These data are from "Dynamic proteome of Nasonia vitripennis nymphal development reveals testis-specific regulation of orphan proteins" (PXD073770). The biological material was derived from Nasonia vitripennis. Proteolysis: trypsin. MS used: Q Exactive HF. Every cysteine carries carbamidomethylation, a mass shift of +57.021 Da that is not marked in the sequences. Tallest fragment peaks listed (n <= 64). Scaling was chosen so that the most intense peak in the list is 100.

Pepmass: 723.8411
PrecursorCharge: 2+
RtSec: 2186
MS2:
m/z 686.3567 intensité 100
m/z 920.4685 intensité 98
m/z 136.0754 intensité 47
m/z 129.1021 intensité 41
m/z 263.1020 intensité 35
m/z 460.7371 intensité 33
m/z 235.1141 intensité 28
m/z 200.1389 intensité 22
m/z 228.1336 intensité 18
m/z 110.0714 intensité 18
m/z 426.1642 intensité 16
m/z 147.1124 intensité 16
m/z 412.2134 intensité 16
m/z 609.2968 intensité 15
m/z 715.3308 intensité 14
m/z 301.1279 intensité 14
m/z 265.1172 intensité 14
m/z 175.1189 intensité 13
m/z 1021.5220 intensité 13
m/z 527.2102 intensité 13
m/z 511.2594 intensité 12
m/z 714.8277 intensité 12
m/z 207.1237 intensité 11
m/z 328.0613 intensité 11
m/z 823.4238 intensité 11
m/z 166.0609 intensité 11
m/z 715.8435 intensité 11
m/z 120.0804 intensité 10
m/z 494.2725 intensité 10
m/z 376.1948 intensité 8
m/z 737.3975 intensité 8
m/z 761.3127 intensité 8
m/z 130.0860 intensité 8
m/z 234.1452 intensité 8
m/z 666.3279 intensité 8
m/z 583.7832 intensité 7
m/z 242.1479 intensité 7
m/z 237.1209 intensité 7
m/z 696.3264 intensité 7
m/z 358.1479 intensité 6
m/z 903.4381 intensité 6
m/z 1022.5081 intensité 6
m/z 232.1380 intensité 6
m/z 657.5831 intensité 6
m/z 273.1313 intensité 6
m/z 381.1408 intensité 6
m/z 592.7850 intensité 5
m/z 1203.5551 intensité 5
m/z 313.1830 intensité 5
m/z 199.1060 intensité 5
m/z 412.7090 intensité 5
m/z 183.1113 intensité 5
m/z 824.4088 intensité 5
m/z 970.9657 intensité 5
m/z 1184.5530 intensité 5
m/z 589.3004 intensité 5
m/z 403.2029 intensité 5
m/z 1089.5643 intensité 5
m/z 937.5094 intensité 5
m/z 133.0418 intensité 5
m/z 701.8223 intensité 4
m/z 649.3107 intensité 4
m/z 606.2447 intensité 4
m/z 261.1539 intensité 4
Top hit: DFYTPHPNVSNR 0.99
Modifications: none
Molecular formula: C64H91N19O20
Precursor mass error: -0.8 ppm
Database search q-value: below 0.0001
Residues the ladder does not order: N8-V9, S10-N11
Marked peaks: 110.07 imm H | 120.08 imm F | 136.08 imm Y | 175.12 y1 | 199.11 int(TP) | 237.12 int(YT-CO) | 263.10 b2 | 265.12 int(YT) | 376.19 y3 | 403.20 y7-H2O 2+ | 412.21 y7 2+ | 426.16 b3 | 460.74 y8 2+ | 511.26 y9 2+ | 527.21 b4 | 583.78 y10-H2O 2+ | 589.30 y5 | 592.79 y10 2+ | 606.24 b5-H2O | 666.33 y11 2+ | 686.36 y6 | 714.83 p-H2O 2+ | 715.33 p-NH3 2+ | 761.31 b6 | 823.42 y7 | 903.44 y8-NH3 | 920.47 y8 | 1021.52 y9